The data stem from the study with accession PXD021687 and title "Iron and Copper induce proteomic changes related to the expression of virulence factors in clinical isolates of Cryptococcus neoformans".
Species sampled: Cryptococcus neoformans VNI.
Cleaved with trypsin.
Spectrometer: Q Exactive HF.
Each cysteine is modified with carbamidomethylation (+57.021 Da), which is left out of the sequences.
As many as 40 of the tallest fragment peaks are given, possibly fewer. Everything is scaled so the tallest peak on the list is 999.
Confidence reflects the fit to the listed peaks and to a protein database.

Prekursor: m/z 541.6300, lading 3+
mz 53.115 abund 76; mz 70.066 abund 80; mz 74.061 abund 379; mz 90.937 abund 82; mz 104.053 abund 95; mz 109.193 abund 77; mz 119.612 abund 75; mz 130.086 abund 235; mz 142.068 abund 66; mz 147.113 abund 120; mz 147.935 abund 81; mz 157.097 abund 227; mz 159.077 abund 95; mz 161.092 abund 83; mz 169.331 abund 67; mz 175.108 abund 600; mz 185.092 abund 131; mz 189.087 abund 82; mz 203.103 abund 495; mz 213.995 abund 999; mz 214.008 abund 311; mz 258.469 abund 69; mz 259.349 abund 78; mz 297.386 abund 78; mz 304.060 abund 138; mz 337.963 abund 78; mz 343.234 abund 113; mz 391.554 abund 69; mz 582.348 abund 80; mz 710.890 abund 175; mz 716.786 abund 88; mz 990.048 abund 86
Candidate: TTGAELAIEKEHPVK, 90%
Chemical formula: C71H119N19O24 | Error: +0.4 ppm | Cleavages seen: 4 of 14 | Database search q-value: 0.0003 | Source protein: alcohol dehydrogenase (CNAG_07745, J9VTL4) | Residues: 81-95 | Protein's organism: Cryptococcus neoformans | Order taken from the database: G3-E5, L6-H12, P13-V14
Fragment annotation: 70.066 [imm. P]; 74.061 [y1++]; 130.086 [y1-NH3]; 147.113 [y1]; 159.077 [TG internal]; 175.108 [a2]; 185.092 [b2-H2O]; 203.103 [b2]; 343.234 [y3]; 582.348 [y10++]; 710.890 [y13++]